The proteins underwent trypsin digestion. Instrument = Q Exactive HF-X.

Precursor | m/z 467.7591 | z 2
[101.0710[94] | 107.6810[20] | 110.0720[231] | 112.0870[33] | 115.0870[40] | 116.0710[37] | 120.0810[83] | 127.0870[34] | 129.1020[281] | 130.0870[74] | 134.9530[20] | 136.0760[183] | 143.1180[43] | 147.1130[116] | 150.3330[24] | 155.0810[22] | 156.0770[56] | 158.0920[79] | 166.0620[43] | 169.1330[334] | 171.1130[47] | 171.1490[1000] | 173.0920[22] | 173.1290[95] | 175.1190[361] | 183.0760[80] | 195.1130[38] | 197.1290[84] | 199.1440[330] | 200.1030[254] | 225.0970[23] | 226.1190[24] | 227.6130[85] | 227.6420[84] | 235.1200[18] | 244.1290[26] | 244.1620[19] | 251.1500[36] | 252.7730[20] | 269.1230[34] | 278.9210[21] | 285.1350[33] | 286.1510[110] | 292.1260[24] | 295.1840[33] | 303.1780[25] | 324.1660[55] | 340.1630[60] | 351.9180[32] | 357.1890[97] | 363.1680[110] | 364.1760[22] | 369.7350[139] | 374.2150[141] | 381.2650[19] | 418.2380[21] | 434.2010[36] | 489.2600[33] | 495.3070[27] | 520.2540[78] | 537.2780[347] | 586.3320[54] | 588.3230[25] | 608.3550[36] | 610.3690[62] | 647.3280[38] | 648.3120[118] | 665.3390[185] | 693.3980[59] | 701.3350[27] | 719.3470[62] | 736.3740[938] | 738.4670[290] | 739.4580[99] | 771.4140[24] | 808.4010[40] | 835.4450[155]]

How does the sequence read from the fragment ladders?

The precursor is at m/z 467.7591, its charge is 2+, and its neutral mass is 933.504 Da.

In the y series, reading runs from the C-terminus and begins at water plus a proton (19.018):
y1 175.1190: +156.1012 = R
y2 303.1780: +128.0590 = Q
y3 374.2150: +71.0370 = A
y4 537.2780: +163.0630 = Y
y5 665.3390: +128.0610 = Q
y6 736.3740: +71.0350 = A
y7 835.4450: +99.0710 = V
Step from the last y ion to MH+: 99.07 = V

VVAQYAQR matches; calculated mass 933.503 Da.

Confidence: near certain
Ion assignments: 101.0710 (Q immonium), 112.0870 (R-NH3 immonium), 136.0760 (Y immonium), 143.1180 (internal VA-CO), 158.0920 (y1-NH3), 171.1130 (internal VA), 171.1490 (a2), 175.1190 (y1), 199.1440 (b2), 200.1030 (internal AQ), 286.1510 (y2-NH3), 303.1780 (y2), 357.1890 (y3-NH3), 363.1680 (internal AQY), 374.2150 (y3), 434.2010 (internal AQYA), 520.2540 (y4-NH3), 537.2780 (y4), 648.3120 (y5-NH3), 665.3390 (y5), 719.3470 (y6-NH3), 736.3740 (y6), 835.4450 (y7)